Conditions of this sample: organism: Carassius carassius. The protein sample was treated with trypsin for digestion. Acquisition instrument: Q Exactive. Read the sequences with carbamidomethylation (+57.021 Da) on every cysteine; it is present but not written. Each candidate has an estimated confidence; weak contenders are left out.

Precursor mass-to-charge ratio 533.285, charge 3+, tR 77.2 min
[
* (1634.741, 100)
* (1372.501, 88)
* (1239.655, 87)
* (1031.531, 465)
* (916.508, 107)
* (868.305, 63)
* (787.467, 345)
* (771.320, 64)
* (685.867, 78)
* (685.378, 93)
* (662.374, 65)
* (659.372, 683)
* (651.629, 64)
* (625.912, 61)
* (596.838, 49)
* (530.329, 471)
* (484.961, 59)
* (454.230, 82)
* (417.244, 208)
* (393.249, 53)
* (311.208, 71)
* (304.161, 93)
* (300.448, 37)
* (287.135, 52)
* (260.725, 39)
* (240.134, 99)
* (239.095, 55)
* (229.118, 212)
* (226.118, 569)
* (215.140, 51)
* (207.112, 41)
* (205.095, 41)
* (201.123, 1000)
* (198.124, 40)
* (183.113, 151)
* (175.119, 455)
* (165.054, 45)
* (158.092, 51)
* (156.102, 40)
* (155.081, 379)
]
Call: DLPGALDEKELIER
P(correct): 50%
Competing matches: DIPGALDEKELIER (prob. 50%)
Assigned peaks for the leading candidate: int(PG) = 155.081, y1-NH3 = 158.092, y1 = 175.119, a2 = 201.123, int(PGA) = 226.118, b2 = 229.118, y2-NH3 = 287.135, y2 = 304.161, y3 = 417.244, b5 = 454.230, y4 = 530.329, y5 = 659.372, y6 = 787.467, y7 = 916.508, y8 = 1031.531